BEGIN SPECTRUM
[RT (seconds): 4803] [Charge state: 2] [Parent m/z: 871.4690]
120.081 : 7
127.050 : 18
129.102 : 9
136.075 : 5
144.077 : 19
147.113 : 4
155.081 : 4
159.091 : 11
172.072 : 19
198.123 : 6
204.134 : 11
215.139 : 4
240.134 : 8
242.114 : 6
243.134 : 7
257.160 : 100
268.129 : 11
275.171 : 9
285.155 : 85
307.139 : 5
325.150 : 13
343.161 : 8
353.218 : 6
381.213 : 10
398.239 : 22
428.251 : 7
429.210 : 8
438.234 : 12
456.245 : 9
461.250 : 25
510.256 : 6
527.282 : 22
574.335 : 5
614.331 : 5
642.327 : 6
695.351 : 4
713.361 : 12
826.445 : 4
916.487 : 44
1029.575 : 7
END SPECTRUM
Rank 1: [Carbamidomethyl]-NLIEWLPGSTIWAGK (confidence 85%)
Elemental formula: C82H124N20O22
Calculated monoisotopic mass: 1740.9199 Da
Neutral mass: 1740.923 Da
Assigned peaks: {"y1 +K": 147.113, "y2 +G": 204.134, "y3 +A": 275.171, "y4 +W": 461.250, "y5 +I": 574.335, "y9": 916.487, "y10 +L": 1029.575, "b1 +[Carbamidomethyl]-N": 172.072, "b2 +L": 285.155, "b3 +I": 398.239, "b4 +E": 527.282, "b5 +W": 713.361, "b6 +L": 826.445, "y1-H2O": 129.102, "b2-NH3": 268.129, "b3-NH3": 381.213, "b4-NH3": 510.256, "b5-H2O": 695.351, "a1": 144.077, "a2": 257.160, "int. PG": 155.081, "int. TI": 215.139, "int. PGS": 242.114, "int. IE": 243.134, "int. PGST": 343.161, "int. IEW": 429.210, "int. PGSTI": 456.245, "int. PGSTIW": 642.327, "Imm-W": 159.091}

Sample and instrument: This one is from Escherichia coli. Cleaved with trypsin. The measurements used Q Exactive as the mass spectrometer and HCD for fragmentation.